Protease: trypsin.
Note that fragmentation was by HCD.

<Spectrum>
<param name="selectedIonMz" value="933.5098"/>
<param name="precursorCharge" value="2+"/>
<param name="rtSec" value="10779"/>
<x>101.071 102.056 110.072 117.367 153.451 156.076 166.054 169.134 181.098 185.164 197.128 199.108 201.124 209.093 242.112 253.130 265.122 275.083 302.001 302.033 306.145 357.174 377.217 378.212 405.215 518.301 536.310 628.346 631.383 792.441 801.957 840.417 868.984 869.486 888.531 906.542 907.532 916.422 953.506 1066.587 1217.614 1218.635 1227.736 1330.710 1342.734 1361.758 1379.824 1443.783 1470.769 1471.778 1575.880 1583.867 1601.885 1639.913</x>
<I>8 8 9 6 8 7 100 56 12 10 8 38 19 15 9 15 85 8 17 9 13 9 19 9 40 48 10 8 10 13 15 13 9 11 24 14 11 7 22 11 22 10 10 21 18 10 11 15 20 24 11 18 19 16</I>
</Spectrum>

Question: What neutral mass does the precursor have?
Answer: Take the m/z, subtract 1.00728, multiply what remains by 2, and you get 1865.005 Da.

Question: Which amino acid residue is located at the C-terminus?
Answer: Methionine, symbol M.

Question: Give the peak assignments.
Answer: 101.071 is imm(Q) | 102.056 is a1 | 166.054 is y1 | 169.134 is int(PV-CO) | 197.128 is int(PV) | 199.108 is a2 | 201.124 is y2-CH4SO | 209.093 is b2-H2O | 265.122 is y2 | 306.145 is b3-H2O | 378.212 is y3 | 405.215 is b4-H2O | 518.301 is b5-H2O | 536.310 is b5 | 631.383 is b6-H2O | 792.441 is b14-H2O^2+ | 868.984 is y15^2+ | 869.486 is y15^2+ isotope | 888.531 is b8-H2O | 906.542 is b8 | 1217.614 is y10 | 1330.710 is y11 | 1342.734 is b12-H2O | 1443.783 is y12 | 1471.778 is b13-NH3 | 1583.867 is b14-H2O | 1601.885 is b14 | 1639.913 is y14

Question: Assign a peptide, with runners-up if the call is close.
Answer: EPPVLITRPLEDQLVM(ox)
Chance of being right: 99%
Alternative assignments: none found

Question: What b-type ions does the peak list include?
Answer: b5, b8 and b14.